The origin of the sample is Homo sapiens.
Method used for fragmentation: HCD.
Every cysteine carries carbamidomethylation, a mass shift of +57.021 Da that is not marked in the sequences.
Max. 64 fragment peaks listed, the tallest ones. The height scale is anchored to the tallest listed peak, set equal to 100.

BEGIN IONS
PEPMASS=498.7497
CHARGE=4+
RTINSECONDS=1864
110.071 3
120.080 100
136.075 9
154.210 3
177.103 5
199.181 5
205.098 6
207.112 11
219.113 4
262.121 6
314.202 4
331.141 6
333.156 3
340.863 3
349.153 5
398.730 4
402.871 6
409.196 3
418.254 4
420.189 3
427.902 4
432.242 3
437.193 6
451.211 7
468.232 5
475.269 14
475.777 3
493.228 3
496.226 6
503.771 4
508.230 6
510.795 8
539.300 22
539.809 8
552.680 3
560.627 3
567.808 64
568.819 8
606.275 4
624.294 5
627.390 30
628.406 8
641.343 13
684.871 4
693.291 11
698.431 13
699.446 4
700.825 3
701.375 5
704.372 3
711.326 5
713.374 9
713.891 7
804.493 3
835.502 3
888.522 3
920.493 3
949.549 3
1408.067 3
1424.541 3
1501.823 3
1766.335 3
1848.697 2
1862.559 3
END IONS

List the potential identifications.
- FGGSFAGSFGGAGGHAPGVARK (confidence 0.99)

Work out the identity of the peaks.
mz,ion
120.08,Imm-F
567.81,y13(2+)
627.39,y6
539.30,y12(2+)
475.27,y10(2+)
641.34,y14(2+)
698.43,y7
693.29,b8-H2O
713.37,y16(2+)
510.80,y11(2+)
331.14,b4-H2O
205.10,b2
496.23,b5
262.12,b3
349.15,b4
177.10,a2
314.20,y6(2+)
427.90,y14(3+)
418.25,y8(2+)
684.87,y15(2+)
606.28,b7-H2O
219.11,internal FA
835.50,y8
340.86,y11(3+)
949.55,y10
110.07,Imm-H
704.37,y16-H2O(2+)
333.16,internal FGGA